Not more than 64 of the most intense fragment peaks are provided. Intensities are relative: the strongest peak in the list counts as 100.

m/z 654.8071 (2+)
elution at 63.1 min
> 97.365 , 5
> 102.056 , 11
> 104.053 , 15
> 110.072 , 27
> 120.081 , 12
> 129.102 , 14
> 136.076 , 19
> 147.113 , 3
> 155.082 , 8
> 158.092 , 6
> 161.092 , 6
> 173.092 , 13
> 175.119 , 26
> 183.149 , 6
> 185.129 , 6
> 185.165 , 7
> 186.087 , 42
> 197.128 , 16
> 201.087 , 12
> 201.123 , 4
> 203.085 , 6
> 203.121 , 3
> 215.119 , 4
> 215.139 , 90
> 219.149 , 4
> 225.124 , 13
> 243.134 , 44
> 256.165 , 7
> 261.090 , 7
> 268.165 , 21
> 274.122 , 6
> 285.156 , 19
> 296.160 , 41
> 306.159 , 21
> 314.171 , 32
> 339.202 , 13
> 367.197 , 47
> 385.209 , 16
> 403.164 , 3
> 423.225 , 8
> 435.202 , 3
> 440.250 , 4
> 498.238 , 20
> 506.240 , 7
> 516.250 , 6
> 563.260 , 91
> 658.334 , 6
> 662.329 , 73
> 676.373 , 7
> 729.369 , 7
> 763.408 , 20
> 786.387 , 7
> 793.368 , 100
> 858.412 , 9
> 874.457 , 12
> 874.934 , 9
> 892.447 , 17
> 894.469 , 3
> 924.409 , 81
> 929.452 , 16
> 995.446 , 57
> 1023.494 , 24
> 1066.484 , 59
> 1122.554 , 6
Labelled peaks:
| m/z | ion |
|---|---|
| 102.06 | a1 |
| 104.05 | imm M |
| 158.09 | y1-NH3 |
| 173.09 | internal AE-CO |
| 175.12 | y1 |
| 185.13 | internal LA |
| 201.09 | internal AE |
| 203.09 | internal AM |
| 215.14 | a2 |
| 225.12 | b2-H2O |
| 243.13 | b2 |
| 256.17 | internal LAA |
| 261.09 | internal EM |
| 274.12 | internal AAM |
| 296.16 | b3-H2O |
| 306.16 | y2 |
| 314.17 | b3 |
| 367.20 | b4-H2O |
| 385.21 | b4 |
| 435.20 | y3 |
| 498.24 | b5-H2O |
| 506.24 | y4 |
| 516.25 | b5 |
| 563.26 | y5 |
| 662.33 | y6 |
| 793.37 | y7 |
| 924.41 | y8 |
| 995.45 | y9 |
| 1066.48 | y10 |
Proposed peptides:
- ELAAMMVGAEMR: 0.99
PTMs: none
Error: -3.0 ppm
Share of listed intensity explained: 70%
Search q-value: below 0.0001
Taxon: Paracoccus denitrificans
Precursor neutral mass: 1307.600 Da

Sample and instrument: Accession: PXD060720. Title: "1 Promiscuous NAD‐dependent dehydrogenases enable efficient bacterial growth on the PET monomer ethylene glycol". The biological material was derived from Paracoccus denitrificans SD1. Recorded for this sample: material: cells. The peptides come from proteins digested with trypsin. Which instrument and fragmentation? Orbitrap Exploris 480 and HCD.